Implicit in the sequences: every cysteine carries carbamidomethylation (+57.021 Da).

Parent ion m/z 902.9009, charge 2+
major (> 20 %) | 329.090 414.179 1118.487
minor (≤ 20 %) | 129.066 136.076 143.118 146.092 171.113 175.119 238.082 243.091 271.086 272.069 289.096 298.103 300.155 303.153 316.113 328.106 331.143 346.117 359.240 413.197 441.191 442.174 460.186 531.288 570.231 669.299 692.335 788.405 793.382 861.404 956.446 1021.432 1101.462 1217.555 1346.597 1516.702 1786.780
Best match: QCGIEVPCNTDNLER
ID confidence: near certain
Alternatives: -
Mods: only the fixed ones | Formula: C71H117N23O28S2 | Calculated mass: 1803.7880 Da | Matched intensity: 72% | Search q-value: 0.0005 | From protein: SFRICE_005505 (SFRICE_005505, A0A2H1X2I7) | Protein positions: 180-194 | Organism: Spodoptera frugiperda | Order taken from the database: Q1-C2, N9-D11, N12-E14
Ion assignments:
143.118	int. GI-CO
171.113	int. GI
175.119	y1
271.086	b2-H2O
272.069	b2-NH3
289.096	b2
300.155	int. GIE
328.106	b3-H2O
329.090	b3-NH3
331.143	int. CGI
346.117	b3
441.191	b4-H2O
442.174	b4-NH3
460.186	int. CGIE
531.288	y4
570.231	b5-H2O
669.299	b6-H2O
861.404	y7
1021.432	y8
1101.462	y9-NH3
1118.487	y9
1217.555	y10
1346.597	y11
1516.702	y13

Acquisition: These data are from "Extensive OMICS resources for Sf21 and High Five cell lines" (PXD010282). Species listed for the study: Spodoptera frugiperda and Trichoplusia ni. Digested with trypsin. Where isotope peaks gave a fragment's charge, it was converted to its singly charged m/z.